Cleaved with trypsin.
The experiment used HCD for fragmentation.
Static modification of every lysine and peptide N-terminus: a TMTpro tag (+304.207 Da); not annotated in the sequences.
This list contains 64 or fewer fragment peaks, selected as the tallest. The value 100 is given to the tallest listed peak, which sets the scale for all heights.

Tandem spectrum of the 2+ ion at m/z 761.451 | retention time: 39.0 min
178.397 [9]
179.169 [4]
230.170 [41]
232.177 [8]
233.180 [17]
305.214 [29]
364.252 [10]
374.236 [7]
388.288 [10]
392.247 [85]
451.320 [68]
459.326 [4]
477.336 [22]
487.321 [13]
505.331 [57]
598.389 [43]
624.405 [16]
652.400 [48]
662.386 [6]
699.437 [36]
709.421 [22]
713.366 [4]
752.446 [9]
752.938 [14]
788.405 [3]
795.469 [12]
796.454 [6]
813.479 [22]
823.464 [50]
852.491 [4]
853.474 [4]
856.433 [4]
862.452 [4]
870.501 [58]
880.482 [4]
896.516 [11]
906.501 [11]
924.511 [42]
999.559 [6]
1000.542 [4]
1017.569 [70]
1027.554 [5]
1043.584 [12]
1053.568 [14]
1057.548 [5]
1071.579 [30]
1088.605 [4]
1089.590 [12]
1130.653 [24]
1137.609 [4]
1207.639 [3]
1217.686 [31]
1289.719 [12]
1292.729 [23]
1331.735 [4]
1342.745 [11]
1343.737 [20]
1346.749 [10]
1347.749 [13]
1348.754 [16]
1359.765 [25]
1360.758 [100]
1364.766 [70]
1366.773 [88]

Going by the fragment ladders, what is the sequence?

The 2+ precursor at m/z 761.451 corresponds to a neutral mass of 1520.887 Da.

y ladder, starting at 19.018 for water plus a proton, read from the C-terminus:
y1 451.320: +432.302 = K(+304.21)
y2 598.389: +147.069 = F
y3 699.437: +101.048 = T
y4 813.479: +114.042 = N
y5 870.501: +57.022 = G
y6 1017.569: +147.068 = F
y7 1130.653: +113.084 = L/I
MH+ - last y ion: 391.24 = S with the terminal +304.21

b ions read from the N-terminal end; the starting point is a proton (1.007):
b1 392.247: +391.240 = S with the terminal +304.21
b2 505.331: +113.084 = L/I
b3 652.400: +147.069 = F
b4 709.421: +57.021 = G
b5 823.464: +114.043 = N
b6 924.511: +101.047 = T
b7 1071.579: +147.068 = F
Gap between the last b ion and the whole peptide (MH+, less water): 432.31 = K(+304.21)

Sequence matched: SIFGNTFK (theoretical mass 1520.885 Da). The mass differences alone cannot distinguish L from I.

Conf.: 0.99
Identified fragments:
305.214: cleaved tag
364.252: a_1
392.247: b_1
451.320: y_1
477.336: a_2
487.321: b_2-H2O
505.331: b_2
598.389: y_2
624.405: a_3
652.400: b_3
699.437: y_3
709.421: b_4
752.446: precursor-H2O^2+
752.938: precursor-NH3^2+
795.469: y_4-H2O
796.454: y_4-NH3
813.479: y_4
823.464: b_5
852.491: y_5-H2O
853.474: y_5-NH3
870.501: y_5
896.516: a_6
906.501: b_6-H2O
924.511: b_6
999.559: y_6-H2O
1000.542: y_6-NH3
1017.569: y_6
1043.584: a_7
1053.568: b_7-H2O
1071.579: b_7
1130.653: y_7